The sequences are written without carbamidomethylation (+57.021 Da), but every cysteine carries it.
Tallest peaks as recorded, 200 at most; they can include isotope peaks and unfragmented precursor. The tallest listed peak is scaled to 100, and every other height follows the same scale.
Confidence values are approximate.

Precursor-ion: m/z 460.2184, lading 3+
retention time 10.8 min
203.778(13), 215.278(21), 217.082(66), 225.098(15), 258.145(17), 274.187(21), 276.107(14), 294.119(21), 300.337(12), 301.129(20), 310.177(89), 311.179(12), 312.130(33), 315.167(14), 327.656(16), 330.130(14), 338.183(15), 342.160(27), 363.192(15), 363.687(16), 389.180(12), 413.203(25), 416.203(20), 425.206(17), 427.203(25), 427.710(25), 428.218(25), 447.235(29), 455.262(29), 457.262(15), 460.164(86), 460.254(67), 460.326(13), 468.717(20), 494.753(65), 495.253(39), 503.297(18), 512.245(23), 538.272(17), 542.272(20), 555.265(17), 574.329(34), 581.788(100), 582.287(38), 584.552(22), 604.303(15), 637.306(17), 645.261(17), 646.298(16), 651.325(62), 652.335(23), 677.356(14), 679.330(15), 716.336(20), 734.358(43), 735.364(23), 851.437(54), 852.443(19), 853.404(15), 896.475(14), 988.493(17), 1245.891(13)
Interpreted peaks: b2+ at 217.082, internal SSH-H2O at 294.119, y2+ at 310.177, y2+ isotope at 311.179, internal SSH at 312.130, y3+ at 447.235, y7++ at 494.753, y7++ isotope at 495.253, internal SSHK[Lactyl] at 512.245, y8++ at 538.272, internal HK[Lactyl]GF at 542.272, y9++ at 581.788, y9++ isotope at 582.287, y10-H2O++ at 637.306, y10++ at 646.298, y5+ at 651.325, y5+ isotope at 652.335, y6+ at 851.437, y6+ isotope at 852.443, y7+ at 988.493
Top candidate: SESSHK[Lactyl]GFHYK
Est. probability: 90%
Other contenders: none
Mods: lactylation on K6
Explained intensity: 46%
Bonds covered: 8 of 10
Protein: Coiled-coil domain-containing protein 50 (CCDC50, Q8IVM0)
Protein positions: 295-305
Organism: Homo sapiens
Observed mass: 1377.633 Da
Order not shown by the fragments: G7-F8, Y10-K11

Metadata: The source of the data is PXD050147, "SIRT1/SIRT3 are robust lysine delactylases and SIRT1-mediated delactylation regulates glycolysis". The sample comes from Homo sapiens. The study asks whether the sirtuins SIRT1 and SIRT3 remove lysine lactylation (Kla) and which proteins they target. Proteins from wild-type, SIRT1 knockout and SIRT3 knockout HepG2 cells were digested, and lactylated or acetylated peptides were enriched with pan-specific antibodies and quantified. Experimental condition: strain: HepG2; material: cells; health: hepatoblastoma; genotype: SIRT1 knockout; extract: lysine lactylation peptide enrichment (pan anti-Kla). Cleavage enzyme: trypsin. Instrument and fragmentation method: Q Exactive HF, HCD.